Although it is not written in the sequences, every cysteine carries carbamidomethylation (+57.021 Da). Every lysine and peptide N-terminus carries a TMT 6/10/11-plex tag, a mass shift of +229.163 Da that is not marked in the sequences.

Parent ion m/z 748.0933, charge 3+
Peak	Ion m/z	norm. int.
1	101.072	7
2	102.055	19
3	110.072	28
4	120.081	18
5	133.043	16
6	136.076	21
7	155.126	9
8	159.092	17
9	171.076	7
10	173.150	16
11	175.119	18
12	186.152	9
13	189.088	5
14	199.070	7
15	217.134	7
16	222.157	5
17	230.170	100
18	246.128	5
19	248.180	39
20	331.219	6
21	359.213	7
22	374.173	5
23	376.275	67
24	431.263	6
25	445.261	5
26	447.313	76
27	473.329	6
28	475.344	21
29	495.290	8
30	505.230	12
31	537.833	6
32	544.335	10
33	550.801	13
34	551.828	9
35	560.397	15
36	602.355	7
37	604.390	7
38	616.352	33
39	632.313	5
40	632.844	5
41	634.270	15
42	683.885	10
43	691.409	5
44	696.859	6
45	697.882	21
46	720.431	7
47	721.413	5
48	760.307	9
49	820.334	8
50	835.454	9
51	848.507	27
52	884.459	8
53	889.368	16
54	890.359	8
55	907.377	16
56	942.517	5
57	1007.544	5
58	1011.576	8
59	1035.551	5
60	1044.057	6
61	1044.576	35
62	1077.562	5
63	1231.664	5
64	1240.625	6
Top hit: ESGEKIEYPFEVK (99%)
Formula: C95[13C]12H167N18[15N]3O30
Mass error: +3.5 ppm
Order not fixed by the main ion series: S2-E4, P9-F10
Fragment assignments: 102.055 imm E | 120.081 imm F | 136.076 imm Y | 230.170 cleaved tag | 331.219 a1 | 359.213 b1 | 374.173 internal PFE | 376.275 y1 | 475.344 y2 | 495.290 b5²⁺ | 551.828 b6²⁺ | 604.390 y3 | 616.352 b7²⁺ | 632.313 b4 | 697.882 b8²⁺ | 848.507 y5 | 884.459 b11²⁺ | 942.517 y12²⁺ | 1011.576 y6

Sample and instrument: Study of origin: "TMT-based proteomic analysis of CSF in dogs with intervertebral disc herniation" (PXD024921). The origin of the sample is Canis lupus familiaris. Experimental condition: material: cerebrospinal fluid; multiplexed groups: intervertebral disc herniation and healthy control, with pooled internal standard. Digestion of the proteins employed trypsin. MS/MS acquired on Q Exactive Plus.